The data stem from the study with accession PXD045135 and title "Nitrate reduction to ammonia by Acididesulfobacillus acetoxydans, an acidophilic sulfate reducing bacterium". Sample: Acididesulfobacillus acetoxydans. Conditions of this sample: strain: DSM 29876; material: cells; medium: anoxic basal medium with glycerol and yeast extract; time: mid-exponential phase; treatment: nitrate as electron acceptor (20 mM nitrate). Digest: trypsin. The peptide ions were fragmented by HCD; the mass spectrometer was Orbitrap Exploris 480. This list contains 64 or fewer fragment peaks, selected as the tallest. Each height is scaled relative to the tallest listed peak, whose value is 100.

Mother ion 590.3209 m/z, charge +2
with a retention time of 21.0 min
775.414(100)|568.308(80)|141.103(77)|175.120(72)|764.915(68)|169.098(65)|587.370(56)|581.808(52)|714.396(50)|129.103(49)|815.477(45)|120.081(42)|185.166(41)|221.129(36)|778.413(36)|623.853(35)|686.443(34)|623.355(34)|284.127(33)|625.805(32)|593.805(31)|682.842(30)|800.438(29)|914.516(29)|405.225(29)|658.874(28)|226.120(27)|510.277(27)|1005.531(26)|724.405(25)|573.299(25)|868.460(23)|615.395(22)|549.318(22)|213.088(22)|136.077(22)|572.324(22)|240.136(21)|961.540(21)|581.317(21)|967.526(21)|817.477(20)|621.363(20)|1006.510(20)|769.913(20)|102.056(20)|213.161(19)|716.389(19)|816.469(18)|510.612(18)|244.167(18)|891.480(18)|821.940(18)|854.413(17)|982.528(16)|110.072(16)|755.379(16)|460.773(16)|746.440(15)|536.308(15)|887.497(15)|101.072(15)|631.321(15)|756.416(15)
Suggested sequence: TFRPEFLNR
Probability: 95%
Other possibilities: none
Chemical formula: C54H82N16O14 | Precursor mass error: +6.4 ppm | Intensity explained: 23% | Bond coverage: 4 of 8 | Species: Acididesulfobacillus acetoxydans | Order not shown by the fragments: T1-R3, P4-E5, F6-L7
Fragment ions:
775.414(100) "y6"|568.308(80) "unknown"|141.103(77) "unknown"|175.120(72) "y1"|764.915(68) "unknown"|169.098(65) "unknown"|587.370(56) "unknown"|581.808(52) "p-NH3(2+)"|714.396(50) "unknown"|129.103(49) "unknown"|815.477(45) "unknown"|120.081(42) "immonium F"|185.166(41) "unknown"|221.129(36) "a2"|778.413(36) "unknown"|623.853(35) "unknown"|686.443(34) "unknown"|623.355(34) "unknown"|284.127(33) "unknown"|625.805(32) "unknown"|593.805(31) "unknown"|682.842(30) "unknown"|800.438(29) "unknown"|914.516(29) "unknown"|405.225(29) "b3"|658.874(28) "unknown"|226.120(27) "unknown"|510.277(27) "unknown"|1005.531(26) "b8"|724.405(25) "unknown"|573.299(25) "unknown"|868.460(23) "unknown"|615.395(22) "unknown"|549.318(22) "y4"|213.088(22) "unknown"|136.077(22) "unknown"|572.324(22) "unknown"|240.136(21) "unknown"|961.540(21) "unknown"|581.317(21) "p-H2O(2+)"|967.526(21) "unknown"|817.477(20) "unknown"|621.363(20) "unknown"|1006.510(20) "unknown"|769.913(20) "unknown"|102.056(20) "immonium E"|213.161(19) "unknown"|716.389(19) "unknown"|816.469(18) "unknown"|510.612(18) "unknown"|244.167(18) "unknown"|891.480(18) "b7"|821.940(18) "unknown"|854.413(17) "unknown"|982.528(16) "unknown"|110.072(16) "unknown"|755.379(16) "unknown"|460.773(16) "unknown"|746.440(15) "unknown"|536.308(15) "unknown"|887.497(15) "unknown"|101.072(15) "unknown"|631.321(15) "b5"|756.416(15) "unknown"
Likely interfering peptide: APAPDAPSFVEVGQRVK, charge 3, m/z 589.99; its peaks: 169.098 is b2, 240.136 is b3, 587.370 is y5, 815.477 is y7, 854.413 is b9